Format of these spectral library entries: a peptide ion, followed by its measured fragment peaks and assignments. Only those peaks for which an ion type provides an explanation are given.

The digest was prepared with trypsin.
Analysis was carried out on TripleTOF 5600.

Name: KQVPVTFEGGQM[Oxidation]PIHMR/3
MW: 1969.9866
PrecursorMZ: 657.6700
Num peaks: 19
257.161 13 b2
306.161 18 y2
338.213 18 b3-H2O
356.228 44 b3
552.343 16 b5
636.320 21 y5-NH3
653.361 100 y5
653.408 18 b6
799.890 13 y14-NH3++
800.391 29 y6
800.460 12 b7
913.430 18 y16-NH3++
929.521 22 b8
978.498 28 y9-CH4SO
1042.472 21 y9
1043.548 13 b10
1107.544 22 y10-CH4SO
1171.629 22 b11
1419.659 18 y12
Estimated confidence: 0.99